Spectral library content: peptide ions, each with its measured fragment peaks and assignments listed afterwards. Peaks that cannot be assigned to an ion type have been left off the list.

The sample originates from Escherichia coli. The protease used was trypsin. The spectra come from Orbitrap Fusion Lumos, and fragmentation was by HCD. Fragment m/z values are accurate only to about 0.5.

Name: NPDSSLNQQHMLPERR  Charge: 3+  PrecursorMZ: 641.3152
157.11;332 [y1-H2O]
166.23;146 [y2²⁺]
175.18;432 [y1]
195.12;216 [b2-NH3]
212.25;140 [b2]
310.17;177 [b3-NH3]
331.28;179 [y2]
470.03;214 [y7²⁺]
534.01;174 [y8²⁺]
540.37;125 [y4-NH3]
557.34;149 [y4]
597.84;260 [y9²⁺]
603.69;380 [y15³⁺]
614.44;111 [b6]
655.09;948 [y10²⁺]
711.62;799 [y11²⁺]
754.89;280 [y12²⁺]
798.43;711 [y13²⁺]
856.20;999 [y14²⁺]
904.75;122 [y15²⁺]
1066.59;124 [y8]
Chance of being right: 0.99